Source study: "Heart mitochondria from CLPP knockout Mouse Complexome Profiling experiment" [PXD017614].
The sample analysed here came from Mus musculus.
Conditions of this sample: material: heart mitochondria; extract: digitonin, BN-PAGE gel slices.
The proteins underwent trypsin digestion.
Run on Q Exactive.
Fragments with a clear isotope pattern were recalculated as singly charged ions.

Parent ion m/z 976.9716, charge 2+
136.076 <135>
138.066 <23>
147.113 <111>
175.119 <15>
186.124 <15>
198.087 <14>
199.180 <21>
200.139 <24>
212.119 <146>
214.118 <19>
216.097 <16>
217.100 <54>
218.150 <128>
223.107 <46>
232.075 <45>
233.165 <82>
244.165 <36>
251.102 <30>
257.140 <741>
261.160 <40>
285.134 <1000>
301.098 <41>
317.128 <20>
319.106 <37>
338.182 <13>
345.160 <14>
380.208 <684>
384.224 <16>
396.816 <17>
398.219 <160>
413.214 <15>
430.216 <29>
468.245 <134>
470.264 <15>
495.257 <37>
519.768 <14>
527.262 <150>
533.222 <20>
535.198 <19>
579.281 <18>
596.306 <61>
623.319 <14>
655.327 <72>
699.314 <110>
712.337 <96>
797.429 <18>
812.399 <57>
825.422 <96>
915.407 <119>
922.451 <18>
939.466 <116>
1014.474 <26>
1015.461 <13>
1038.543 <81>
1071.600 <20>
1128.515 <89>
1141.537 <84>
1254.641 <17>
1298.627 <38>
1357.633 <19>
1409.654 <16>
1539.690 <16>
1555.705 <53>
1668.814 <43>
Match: HFIEQGINVCLCQSYAK
Probability correct: 0.99
Molecular formula: C86H133N23O25S2
Share of listed intensity explained: 92%
Protein: Aspartate aminotransferase, mitochondrial (Got2, P05202)
Residues: 263-279
Organism: Mus musculus
Precursor neutral mass: 1951.929 Da
Explained peaks:
* 147.113 = y1
* 218.150 = y2
* 468.245 = y4
* 596.306 = y5
* 699.314 = y6
* 812.399 = y7
* 915.407 = y8
* 1014.474 = y9
* 1128.515 = y10
* 1298.627 = y12
* 1555.705 = y14
* 1668.814 = y15
* 285.134 = b2
* 398.219 = b3
* 527.262 = b4
* 655.327 = b5
* 712.337 = b6
* 825.422 = b7
* 939.466 = b8
* 1038.543 = b9
* 519.768 = b9++
* 1141.537 = b10
* 1254.641 = b11
* 1357.633 = b12
* 200.139 = y2-H2O
* 579.281 = y5-NH3
* 1409.654 = y13-NH3
* 380.208 = b3-H2O
* 922.451 = b8-NH3
* 257.140 = a2
* 797.429 = a7
* 186.124 = int. NV-CO
* 198.087 = int. QS-H2O
* 214.118 = int. NV
* 216.097 = int. QS
* 217.100 = int. CL
* 223.107 = int. SY-CO
* 232.075 = int. CQ
* 233.165 = int. FI-CO
* 251.102 = int. SY
* 261.160 = int. FI
* 301.098 = int. CQS-H2O
* 317.128 = int. NVC
* 319.106 = int. CQS
* 345.160 = int. LCQ
* 384.224 = int. GINV
* 413.214 = int. QGIN
* 136.076 = Imm-Y